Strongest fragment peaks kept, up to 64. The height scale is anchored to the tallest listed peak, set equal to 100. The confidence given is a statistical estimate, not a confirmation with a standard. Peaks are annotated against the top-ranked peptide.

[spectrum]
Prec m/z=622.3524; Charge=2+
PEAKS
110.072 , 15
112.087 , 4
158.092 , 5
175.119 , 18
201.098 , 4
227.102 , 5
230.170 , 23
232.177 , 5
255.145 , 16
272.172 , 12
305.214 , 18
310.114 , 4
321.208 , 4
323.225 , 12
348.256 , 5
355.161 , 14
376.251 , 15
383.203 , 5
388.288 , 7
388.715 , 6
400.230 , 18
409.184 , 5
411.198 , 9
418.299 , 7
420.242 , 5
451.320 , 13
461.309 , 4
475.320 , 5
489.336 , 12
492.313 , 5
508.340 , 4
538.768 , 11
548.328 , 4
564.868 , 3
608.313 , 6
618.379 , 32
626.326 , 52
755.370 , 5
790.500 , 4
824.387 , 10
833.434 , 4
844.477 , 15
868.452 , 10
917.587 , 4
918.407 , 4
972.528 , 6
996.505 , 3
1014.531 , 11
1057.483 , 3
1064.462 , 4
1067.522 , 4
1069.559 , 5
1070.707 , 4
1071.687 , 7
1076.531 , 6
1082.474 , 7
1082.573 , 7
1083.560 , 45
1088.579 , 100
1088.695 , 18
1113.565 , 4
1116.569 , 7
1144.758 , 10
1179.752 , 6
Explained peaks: 175.119: y1; 272.172: y2; 400.230: y3; 626.326: y5; 755.370: y6; 868.452: y7; 376.251: b1; 489.336: b2; 618.379: b3; 844.477: b5; 972.528: b6; 158.092: y1-NH3; 255.145: y2-NH3; 383.203: y3-NH3; 608.313: y5-H2O; 348.256: a1; 355.161: internal-PEQ; 112.087: imm R-NH3; 305.214: tag ion
Best candidate: [TMTpro]-ALEPEQPR
Estimated confidence: very strong
Mods: a TMTpro tag on the N-terminus | Chemical formula: C48[13C]7H91N13[15N]2O17 | Calculated monoisotopic mass: 1242.6893 Da | Bond coverage: 6 of 7 | Source protein: Uncharacterized protein C6orf132 homolog (Q91Z58) | Protein positions: 352-359 | Organism: Mus musculus | Precursor neutral mass: 1242.690 Da | Order not fixed by the main ion series: P4-E5

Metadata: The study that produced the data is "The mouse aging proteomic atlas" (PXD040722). The biological source of the sample is Mus musculus. Conditions of this sample: strain: C57BL/6J; genotype: wild type; mixed in run: ages 6, 15, 24 and 30 months. Proteins were proteolysed with trypsin. Measured on Orbitrap Fusion Lumos.